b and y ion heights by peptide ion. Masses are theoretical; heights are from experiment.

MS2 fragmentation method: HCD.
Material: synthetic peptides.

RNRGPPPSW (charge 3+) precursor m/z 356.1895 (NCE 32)
205.097/20 = y(1); 214.130/4 = b(3)^2+; 242.641/65 = b(4)^2+; 271.151/4 = b(2); 291.167/100 = b(5)^2+;
292.129/3 = y(2); 339.693/43 = b(6)^2+; 388.220/19 = b(7)^2+; 427.252/2 = b(3); 431.736/23 = b(8)^2+;
484.274/2 = b(4); 678.379/2 = b(6); 775.432/3 = b(7)

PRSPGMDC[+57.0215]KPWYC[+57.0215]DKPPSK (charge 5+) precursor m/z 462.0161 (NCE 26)
127.584/1 = b(2)^2+; 147.113/15 = y(1); 171.100/5 = b(3)^2+; 186.120/4 = y(5)^3+; 214.629/25 = y(4)^2+;
234.145/16 = y(2); 248.137/40 = b(5)^2+; 254.161/16 = b(2); 278.676/6 = y(5)^2+; 313.658/10 = b(6)^2+;
331.198/16 = y(3); 336.190/3 = y(6)^2+; 341.193/25 = b(3); 343.825/8 = b(9)^3+; 371.171/46 = b(7)^2+;
416.205/9 = y(7)^2+; 426.538/17 = y(10)^3+; 428.250/58 = y(4); 438.202/6 = b(11)^3+; 451.186/7 = b(8)^2+;
469.236/3 = y(11)^3+; 492.557/4 = b(12)^3+; 495.267/100 = b(5); 497.737/8 = y(8)^2+; 515.234/9 = b(9)^2+;
522.579/57 = y(12)^3+; 556.345/9 = y(5); 560.922/91 = y(13)^3+; 590.776/7 = y(9)^2+; 604.602/33 = y(14)^3+;
623.609/20 = y(15)^3+; 626.308/13 = b(6); 639.303/61 = y(10)^2+; 655.960/6 = y(16)^3+; 656.800/15 = b(11)^2+;
659.292/3 = b(16)^3+; 671.372/5 = y(6); 703.350/9 = y(11)^2+; 738.332/12 = b(12)^2+; 741.335/9 = b(7);
783.366/8 = y(12)^2+; 831.403/6 = y(7); 840.879/10 = y(13)^2+; 875.860/6 = b(14)^2+; 994.466/4 = y(8)

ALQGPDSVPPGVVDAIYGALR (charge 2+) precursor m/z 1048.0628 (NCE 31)
175.119/4 = y(1); 185.128/2 = b(2); 313.187/3 = b(3); 370.208/3 = b(4); 416.262/2 = y(4);
579.325/3 = y(5); 582.288/2 = b(6); 664.372/26 = y(13)^2+; 669.320/4 = b(7); 763.446/8 = y(7);
768.389/8 = b(8); 878.473/2 = y(8); 1133.631/6 = y(11); 1230.684/5 = y(12); 1327.737/100 = y(13);
1426.805/4 = y(14)

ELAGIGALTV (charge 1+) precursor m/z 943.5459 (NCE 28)
118.086/1 = y(1); 219.134/13 = y(2); 243.134/7 = b(2); 314.171/7 = b(3); 332.218/6 = y(3);
371.193/55 = b(4); 403.255/1 = y(4); 460.277/7 = y(5); 484.277/36 = b(5); 541.298/22 = b(6);
573.361/7 = y(6); 612.335/100 = b(7); 630.382/12 = y(7); 701.419/9 = y(8); 725.419/35 = b(8);
826.467/13 = b(9)

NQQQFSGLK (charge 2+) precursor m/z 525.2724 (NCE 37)
147.113/67 = y(1); 243.109/46 = b(2); 260.197/19 = y(2); 317.218/49 = y(3); 371.167/13 = b(3);
404.250/100 = y(4); 551.319/90 = y(5); 679.377/49 = y(6); 807.436/40 = y(7); 935.495/1 = y(8)

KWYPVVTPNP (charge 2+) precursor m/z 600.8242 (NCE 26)
116.071/100 = y(1); 230.114/45 = y(2); 315.182/4 = b(2); 327.166/85 = y(3); 387.221/4 = b(6)^2+;
428.214/51 = y(4); 437.745/7 = b(7)^2+; 478.245/27 = b(3); 486.271/5 = b(8)^2+; 527.282/6 = y(5);
575.298/6 = b(4); 626.351/9 = y(6); 674.366/17 = b(5); 723.404/17 = y(7); 773.434/56 = b(6);
874.482/85 = b(7); 971.535/20 = b(8); 1085.578/54 = b(9)

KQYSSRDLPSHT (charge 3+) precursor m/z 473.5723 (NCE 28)
120.066/11 = y(1); 221.108/1 = y(4)^2+; 257.124/15 = y(2); 257.161/4 = b(2); 344.156/3 = y(3);
375.698/1 = b(6)^2+; 413.214/4 = y(7)^2+; 420.224/2 = b(3); 433.212/7 = b(7)^2+; 441.209/13 = y(4);
456.730/2 = y(8)^2+; 489.754/9 = b(8)^2+; 500.246/9 = y(9)^2+; 538.280/6 = b(9)^2+; 554.293/6 = y(5);
581.778/100 = y(10)^2+; 581.796/100 = b(10)^2+; 645.807/56 = y(11)^2+; 650.326/7 = b(11)^2+; 669.320/1 = y(6);
978.500/2 = b(8); 999.485/2 = y(9); 1162.585/1 = b(10)

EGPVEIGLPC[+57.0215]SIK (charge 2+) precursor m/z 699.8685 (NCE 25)
147.113/4 = y(1); 187.071/2 = b(2); 260.197/2 = y(2); 284.124/4 = b(3); 347.229/3 = y(3);
383.193/12 = b(4); 444.255/1 = y(8)^2+; 507.260/2 = y(4); 508.776/1 = y(9)^2+; 512.235/20 = b(5);
604.312/66 = y(5); 606.836/40 = y(11)^2+; 625.319/17 = b(6); 635.347/4 = y(12)^2+; 682.341/4 = b(7);
717.396/12 = y(6); 774.418/100 = y(7); 795.425/10 = b(8); 887.502/60 = y(8); 892.477/1 = b(9);
1016.544/39 = y(9); 1052.508/1 = b(10); 1115.613/4 = y(10); 1139.540/1 = b(11); 1212.666/1 = y(11);
1252.624/1 = b(12); 1269.687/1 = y(12)

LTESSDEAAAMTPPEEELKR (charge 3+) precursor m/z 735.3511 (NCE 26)
175.119/4 = y(1); 215.139/41 = b(2); 344.182/4 = b(3); 431.214/4 = b(4); 450.743/5 = y(7)^2+;
499.269/84 = y(8)^2+; 545.341/1 = y(4); 549.793/11 = y(9)^2+; 615.313/6 = y(10)^2+; 633.273/2 = b(6);
650.832/11 = y(11)^2+; 674.383/1 = y(5); 686.350/15 = y(12)^2+; 721.869/13 = y(13)^2+; 762.315/1 = b(7);
786.390/10 = y(14)^2+; 833.352/3 = b(8); 843.904/13 = y(15)^2+; 887.420/21 = y(16)^2+; 900.479/17 = y(7);
904.389/5 = b(9); 930.936/56 = y(17)^2+; 975.427/14 = b(10); 995.457/100 = y(18)^2+; 997.531/84 = y(8);
1045.981/36 = y(19)^2+; 1098.579/19 = y(9); 1106.467/3 = b(11); 1207.515/3 = b(12); 1229.620/10 = y(10);
1300.657/7 = y(11); 1371.694/3 = y(12)

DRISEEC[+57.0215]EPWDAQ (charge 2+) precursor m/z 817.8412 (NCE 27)
147.076/55 = y(1); 218.114/38 = y(2); 272.135/4 = b(2); 333.140/13 = y(3); 385.219/4 = b(3);
472.251/5 = b(4); 510.209/6 = b(8)^2+; 519.220/4 = y(4); 558.735/5 = b(9)^2+; 601.294/13 = b(5);
616.273/60 = y(5); 651.775/4 = b(10)^2+; 709.288/9 = b(11)^2+; 730.337/15 = b(6); 744.807/16 = b(12)^2+;
745.315/9 = y(6); 890.367/14 = b(7); 905.346/2 = y(7); 1019.410/100 = b(8); 1034.388/1 = y(8);
1116.463/3 = b(9); 1302.542/16 = b(10); 1417.569/16 = b(11); 1488.606/7 = b(12)

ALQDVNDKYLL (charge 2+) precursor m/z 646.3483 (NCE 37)
132.102/77 = y(1); 185.128/100 = b(2); 245.186/57 = y(2); 313.187/28 = b(3); 428.214/65 = b(4);
527.282/34 = b(5); 536.344/29 = y(4); 641.325/11 = b(6); 651.371/14 = y(5); 756.352/20 = b(7);
765.414/24 = y(6); 864.483/6 = y(7); 884.447/23 = b(8); 979.509/14 = y(8); 1047.510/82 = b(9);
1107.568/5 = y(9); 1160.595/7 = b(10)

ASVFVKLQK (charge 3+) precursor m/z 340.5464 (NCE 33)
147.113/37 = y(1); 159.076/24 = b(2); 258.145/54 = b(3); 258.679/3 = y(4)^2+; 275.171/42 = y(2);
308.213/7 = y(5)^2+; 373.234/2 = b(7)^2+; 381.747/32 = y(6)^2+; 388.255/95 = y(3); 431.281/5 = y(7)^2+;
474.797/1 = y(8)^2+; 516.350/100 = y(4); 615.419/68 = y(5); 745.461/5 = b(7); 762.487/58 = y(6)

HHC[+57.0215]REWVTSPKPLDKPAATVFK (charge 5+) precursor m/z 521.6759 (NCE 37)
147.113/98 = y(1); 275.125/60 = b(2); 294.181/100 = y(2); 360.653/12 = b(5)^2+; 367.216/40 = y(7)^2+;
393.250/21 = y(3); 396.233/27 = y(11)^3+; 431.263/8 = y(8)^2+; 453.693/64 = b(6)^2+; 494.297/23 = y(4);
503.227/74 = b(7)^2+; 505.914/10 = b(12)^3+; 543.609/9 = b(13)^3+; 553.751/49 = b(8)^2+; 565.334/26 = y(5);
593.845/44 = y(11)^2+; 597.267/80 = b(9)^2+; 636.372/36 = y(6); 709.841/21 = b(11)^2+; 720.299/14 = b(5);
733.424/86 = y(7); 861.519/13 = y(8); 976.546/25 = y(9); 1005.447/15 = b(7)